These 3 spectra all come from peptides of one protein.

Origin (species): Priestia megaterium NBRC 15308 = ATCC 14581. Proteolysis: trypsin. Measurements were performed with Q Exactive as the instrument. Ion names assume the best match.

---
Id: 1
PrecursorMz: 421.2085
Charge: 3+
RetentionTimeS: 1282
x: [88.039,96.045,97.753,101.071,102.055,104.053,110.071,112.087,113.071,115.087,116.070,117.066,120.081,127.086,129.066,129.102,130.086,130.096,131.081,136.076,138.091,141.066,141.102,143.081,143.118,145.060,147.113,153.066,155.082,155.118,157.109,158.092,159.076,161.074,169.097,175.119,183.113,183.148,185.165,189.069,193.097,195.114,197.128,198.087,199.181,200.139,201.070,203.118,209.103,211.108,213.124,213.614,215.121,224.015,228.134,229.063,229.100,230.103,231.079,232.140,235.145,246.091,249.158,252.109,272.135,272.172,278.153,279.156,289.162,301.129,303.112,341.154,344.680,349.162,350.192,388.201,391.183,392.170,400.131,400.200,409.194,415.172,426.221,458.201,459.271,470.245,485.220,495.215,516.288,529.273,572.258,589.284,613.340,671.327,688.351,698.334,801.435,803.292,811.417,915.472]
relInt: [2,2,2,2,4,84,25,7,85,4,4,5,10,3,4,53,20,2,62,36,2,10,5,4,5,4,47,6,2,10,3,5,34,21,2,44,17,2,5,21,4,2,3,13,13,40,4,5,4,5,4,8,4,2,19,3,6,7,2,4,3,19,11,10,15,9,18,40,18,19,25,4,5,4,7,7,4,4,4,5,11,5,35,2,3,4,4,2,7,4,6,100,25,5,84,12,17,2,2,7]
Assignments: immonium M (104.053), immonium H (110.071), immonium R-NH3 (112.087), internal SG-CO (117.066), a2 (131.081), immonium Y (136.076), b2-H2O (141.066), internal SG (145.060), y1-H2O (157.109), y1-NH3 (158.092), b2 (159.076), internal GM-CO (161.074), y1 (175.119), internal GM (189.069), b3-H2O (198.087), internal NI-CO (200.139), y3++ (213.614), internal NI (228.134), internal MN (246.091), internal HN (252.109), y2-NH3 (272.135), y2 (289.162), internal YH (301.129), internal GMN (303.112), y5++ (344.680), internal VYH (400.200), y3-NH3 (409.194), internal YHN (415.172), y3 (426.221), y4-NH3 (572.258), y4 (589.284), y5-NH3 (671.327), y5 (688.351), y6 (801.435), y7 (915.472)
Suggested sequence: ASGMNIVYHNR 99%

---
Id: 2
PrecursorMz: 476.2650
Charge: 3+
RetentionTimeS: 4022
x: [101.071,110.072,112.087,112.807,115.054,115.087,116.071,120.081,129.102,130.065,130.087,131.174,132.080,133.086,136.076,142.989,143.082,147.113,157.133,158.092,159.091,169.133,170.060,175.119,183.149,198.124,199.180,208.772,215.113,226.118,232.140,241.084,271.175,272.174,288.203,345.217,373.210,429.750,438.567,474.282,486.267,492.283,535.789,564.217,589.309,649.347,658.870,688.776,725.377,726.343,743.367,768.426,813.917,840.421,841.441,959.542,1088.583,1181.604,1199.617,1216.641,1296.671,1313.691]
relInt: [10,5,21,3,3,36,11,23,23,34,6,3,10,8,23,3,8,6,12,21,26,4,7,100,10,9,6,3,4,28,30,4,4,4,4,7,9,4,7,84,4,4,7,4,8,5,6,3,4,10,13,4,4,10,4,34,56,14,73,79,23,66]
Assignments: immonium Q (101.071), immonium R-NH3 (112.087), y1-NH3 (158.092), immonium W (159.091), y1 (175.119), a2 (183.149), internal PQ-CO (198.124), internal PQ (226.118), y2-NH3 (271.175), y2 (288.203), y5++ (373.210), y6++ (429.750), y10+++ (438.567), y3 (474.282), internal TLRD (486.267), y8-H2O++ (535.789), y4 (589.309), y7 (959.542), y8 (1088.583), y9-NH3 (1199.617), y9 (1216.641), y10-NH3 (1296.671), y10 (1313.691)
Suggested sequence: IPQETLRDWLR 99%

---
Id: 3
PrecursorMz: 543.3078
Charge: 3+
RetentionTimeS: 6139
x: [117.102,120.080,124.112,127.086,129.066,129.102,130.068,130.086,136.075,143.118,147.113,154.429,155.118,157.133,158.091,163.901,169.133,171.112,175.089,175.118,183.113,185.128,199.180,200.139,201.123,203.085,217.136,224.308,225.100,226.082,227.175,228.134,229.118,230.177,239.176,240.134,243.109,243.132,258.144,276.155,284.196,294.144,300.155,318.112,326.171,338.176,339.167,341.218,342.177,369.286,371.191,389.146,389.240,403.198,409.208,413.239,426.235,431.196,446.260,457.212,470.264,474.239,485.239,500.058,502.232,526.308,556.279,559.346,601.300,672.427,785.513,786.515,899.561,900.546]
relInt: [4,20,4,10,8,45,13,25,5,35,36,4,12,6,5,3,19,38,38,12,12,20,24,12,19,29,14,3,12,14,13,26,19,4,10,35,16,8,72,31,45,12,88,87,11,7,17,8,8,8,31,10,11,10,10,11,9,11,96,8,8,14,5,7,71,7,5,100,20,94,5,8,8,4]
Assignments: y1-H2O (129.102), y2-NH3++ (130.068), y1-NH3 (130.086), internal AV-CO (143.118), y1 (147.113), internal LA-CO (157.133), internal AV (171.112), a2 (175.089), internal LA (185.128), internal LL-CO (199.180), internal VQ-CO (200.139), internal DL-CO (201.123), b2 (203.085), internal LL (227.175), internal VQ (228.134), internal DL (229.118), internal QN (243.109), internal LE (243.132), y2-H2O (258.144), y2 (276.155), internal LAV (284.196), internal ADL (300.155), b3 (318.112), internal NLL (341.218), internal VQN (342.177), internal ADLA (371.191), y3 (389.240), a4 (403.198), internal LGLE (413.239), b4 (431.196), y4 (446.260), a5 (474.239), b5 (502.232), y5 (559.346), b6 (601.300), y6 (672.427), y7 (785.513), y8 (899.561)
Suggested sequence: MADLAVQNLLLGLEK 99%

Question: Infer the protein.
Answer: Acetohydroxy acid isomeroreductase, catalytic domain protein (BG04_399, A0A0B6AHM7).

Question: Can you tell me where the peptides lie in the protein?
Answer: IPQETLRDWLR (35-45), ASGMNIVYHNR (163-173), MADLAVQNLLLGLEK (293-307).

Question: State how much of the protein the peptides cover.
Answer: Covered: 37 of 321 residues = 12%.